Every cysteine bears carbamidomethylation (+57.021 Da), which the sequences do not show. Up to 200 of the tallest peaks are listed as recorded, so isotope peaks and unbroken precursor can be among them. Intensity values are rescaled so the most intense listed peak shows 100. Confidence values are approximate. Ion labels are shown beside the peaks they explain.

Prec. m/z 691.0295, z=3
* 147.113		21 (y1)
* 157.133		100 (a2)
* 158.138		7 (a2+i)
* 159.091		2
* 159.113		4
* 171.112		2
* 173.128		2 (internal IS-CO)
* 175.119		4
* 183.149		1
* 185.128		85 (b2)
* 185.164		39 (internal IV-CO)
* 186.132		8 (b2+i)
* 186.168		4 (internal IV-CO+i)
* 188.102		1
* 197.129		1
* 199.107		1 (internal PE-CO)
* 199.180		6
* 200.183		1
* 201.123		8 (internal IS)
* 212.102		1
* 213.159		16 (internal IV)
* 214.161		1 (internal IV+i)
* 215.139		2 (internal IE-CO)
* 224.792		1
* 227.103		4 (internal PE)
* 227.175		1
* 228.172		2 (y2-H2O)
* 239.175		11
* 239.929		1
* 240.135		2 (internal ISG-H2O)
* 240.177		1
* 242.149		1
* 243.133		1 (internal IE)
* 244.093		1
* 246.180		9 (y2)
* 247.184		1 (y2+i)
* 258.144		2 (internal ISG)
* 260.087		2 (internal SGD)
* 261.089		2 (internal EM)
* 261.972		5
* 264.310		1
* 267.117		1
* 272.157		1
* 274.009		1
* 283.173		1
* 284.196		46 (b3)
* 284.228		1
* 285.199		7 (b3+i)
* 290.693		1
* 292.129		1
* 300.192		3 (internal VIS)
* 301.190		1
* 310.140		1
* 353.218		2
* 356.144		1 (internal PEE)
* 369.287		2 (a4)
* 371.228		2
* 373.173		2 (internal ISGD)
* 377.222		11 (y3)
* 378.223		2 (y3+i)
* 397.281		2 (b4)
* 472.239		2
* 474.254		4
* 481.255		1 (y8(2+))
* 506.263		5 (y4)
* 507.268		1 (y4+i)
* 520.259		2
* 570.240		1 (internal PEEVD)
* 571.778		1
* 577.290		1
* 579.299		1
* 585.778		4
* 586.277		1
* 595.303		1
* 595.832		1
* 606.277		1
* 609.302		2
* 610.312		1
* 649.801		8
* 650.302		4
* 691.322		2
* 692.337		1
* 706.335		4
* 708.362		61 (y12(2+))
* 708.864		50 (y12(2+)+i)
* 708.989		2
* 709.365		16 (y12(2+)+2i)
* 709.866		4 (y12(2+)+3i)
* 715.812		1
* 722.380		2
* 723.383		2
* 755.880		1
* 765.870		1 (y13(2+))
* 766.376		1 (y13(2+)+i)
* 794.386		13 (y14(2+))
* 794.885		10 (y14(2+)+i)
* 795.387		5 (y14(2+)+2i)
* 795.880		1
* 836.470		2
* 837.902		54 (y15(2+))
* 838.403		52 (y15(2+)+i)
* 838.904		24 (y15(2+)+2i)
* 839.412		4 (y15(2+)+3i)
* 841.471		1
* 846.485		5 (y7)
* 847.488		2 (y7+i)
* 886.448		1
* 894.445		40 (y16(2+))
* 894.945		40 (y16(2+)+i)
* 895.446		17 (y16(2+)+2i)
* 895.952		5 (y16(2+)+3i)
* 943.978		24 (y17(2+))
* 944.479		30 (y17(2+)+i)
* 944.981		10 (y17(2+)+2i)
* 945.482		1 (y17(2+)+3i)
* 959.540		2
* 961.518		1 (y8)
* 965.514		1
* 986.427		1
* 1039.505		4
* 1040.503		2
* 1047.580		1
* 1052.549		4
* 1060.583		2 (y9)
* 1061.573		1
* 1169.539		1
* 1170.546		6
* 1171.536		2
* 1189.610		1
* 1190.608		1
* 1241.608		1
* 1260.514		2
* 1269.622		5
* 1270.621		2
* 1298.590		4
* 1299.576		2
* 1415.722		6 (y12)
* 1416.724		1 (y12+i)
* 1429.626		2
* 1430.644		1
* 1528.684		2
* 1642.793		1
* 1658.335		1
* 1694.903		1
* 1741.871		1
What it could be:
1. AIVISGDPEEVDRAIEMVK (99%)
Modifications: none
Formula: C89H151N23O31S
Theoretical neutral mass: 2070.0667 Da
Intensity explained: 84%
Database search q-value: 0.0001
Source protein: K Homology domain-containing protein (TRIADDRAFT_64399, B3SCJ7)

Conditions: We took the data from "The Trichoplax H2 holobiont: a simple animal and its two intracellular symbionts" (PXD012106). The sample was taken from Trichoplax sp. H2. Protease used: trypsin. Acquisition details: instrument Q Exactive, fragmentation HCD.